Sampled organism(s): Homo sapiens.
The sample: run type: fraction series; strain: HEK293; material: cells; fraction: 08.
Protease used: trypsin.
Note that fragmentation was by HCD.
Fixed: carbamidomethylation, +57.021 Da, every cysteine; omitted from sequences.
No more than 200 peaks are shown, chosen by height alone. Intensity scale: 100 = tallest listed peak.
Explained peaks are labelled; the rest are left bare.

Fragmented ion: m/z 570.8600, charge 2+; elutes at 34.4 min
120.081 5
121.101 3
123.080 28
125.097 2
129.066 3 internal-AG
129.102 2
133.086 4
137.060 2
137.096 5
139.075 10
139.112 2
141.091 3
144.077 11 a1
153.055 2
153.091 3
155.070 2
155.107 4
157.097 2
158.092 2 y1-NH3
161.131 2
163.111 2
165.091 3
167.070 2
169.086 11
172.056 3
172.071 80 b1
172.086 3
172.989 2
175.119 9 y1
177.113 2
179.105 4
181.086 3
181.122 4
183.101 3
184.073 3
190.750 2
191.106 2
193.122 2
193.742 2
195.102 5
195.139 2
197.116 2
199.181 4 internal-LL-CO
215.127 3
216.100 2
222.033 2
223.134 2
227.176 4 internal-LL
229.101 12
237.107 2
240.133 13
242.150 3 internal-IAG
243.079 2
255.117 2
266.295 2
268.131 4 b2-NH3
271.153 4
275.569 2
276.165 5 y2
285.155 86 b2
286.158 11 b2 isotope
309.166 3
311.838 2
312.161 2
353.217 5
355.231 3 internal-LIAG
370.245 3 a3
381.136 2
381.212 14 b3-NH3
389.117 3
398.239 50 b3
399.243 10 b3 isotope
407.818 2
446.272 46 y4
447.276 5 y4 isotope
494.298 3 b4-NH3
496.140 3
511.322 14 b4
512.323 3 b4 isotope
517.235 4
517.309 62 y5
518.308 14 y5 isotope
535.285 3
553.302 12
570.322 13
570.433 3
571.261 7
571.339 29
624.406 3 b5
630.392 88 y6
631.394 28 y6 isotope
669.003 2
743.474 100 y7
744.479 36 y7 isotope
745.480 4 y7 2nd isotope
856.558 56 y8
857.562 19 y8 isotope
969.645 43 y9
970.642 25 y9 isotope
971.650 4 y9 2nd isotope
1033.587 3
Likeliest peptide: [+43.0058]-QLLLIAGLTR
Confidence: firm, 99%
Theoretical neutral mass: 1139.7026 Da
Precursor mass error: +2.5 ppm
Explained intensity: 75%
Cleavages seen: 8 of 9
Organism: Homo sapiens
Stretches of unproven order: G7-L8